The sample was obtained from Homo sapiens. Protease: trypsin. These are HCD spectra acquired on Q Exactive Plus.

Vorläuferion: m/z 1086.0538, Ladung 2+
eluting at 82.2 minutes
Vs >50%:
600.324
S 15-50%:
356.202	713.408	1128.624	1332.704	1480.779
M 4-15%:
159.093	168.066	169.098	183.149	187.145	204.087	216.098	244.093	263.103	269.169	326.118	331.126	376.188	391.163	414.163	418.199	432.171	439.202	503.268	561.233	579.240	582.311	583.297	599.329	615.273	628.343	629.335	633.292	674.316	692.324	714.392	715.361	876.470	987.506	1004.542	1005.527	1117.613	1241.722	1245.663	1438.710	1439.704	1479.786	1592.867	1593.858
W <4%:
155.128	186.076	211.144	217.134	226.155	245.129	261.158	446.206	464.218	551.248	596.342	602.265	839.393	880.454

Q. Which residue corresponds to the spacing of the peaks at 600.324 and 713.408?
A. Gap 113.084: leucine or isoleucine (L/I), residue mass 113.084.

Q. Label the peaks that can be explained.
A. y1 155.13 | internal LP-CO 183.15 | internal LP 211.14 | internal SQ 216.10 | internal PF-CO 217.13 | internal QD 244.09 | internal PF 245.13 | internal FL 261.16 | internal DF 263.10 | y2 269.17 | internal SQD 331.13 | y3 356.20 | internal DFL 376.19 | internal QDF 391.16 | b4-H2O 414.16 | b4 432.17 | internal PFSN 446.21 | y4 503.27 | a5 551.25 | b5-H2O 561.23 | b5 579.24 | y5-H2O 582.31 | y5-NH3 583.30 | y5 600.32 | b6-H2O 674.32 | b6 692.32 | y6 713.41 | b7 839.39 | y7 876.47 | y8-NH3 987.51 | y9 1117.61 | y10 1245.66 | y11 1332.70 | y12 1479.79 | y12 13C 1480.78 | y13 1592.87 | y13 13C 1593.86

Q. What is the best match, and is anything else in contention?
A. TSQDFLFSQLQYLPFSNK[Label:13C(6)15N(2)] [99%]

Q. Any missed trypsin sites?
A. Missed sites: 0.

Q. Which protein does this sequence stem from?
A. Nuclear pore complex protein Nup205 (NUP205, Q92621), residues 1086 to 1103.

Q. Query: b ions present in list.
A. b4, b5, b6 and b7.

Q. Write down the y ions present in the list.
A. y1, y2, y3, y4, y5, y6, y7, y9, y10, y11, y12 and y13.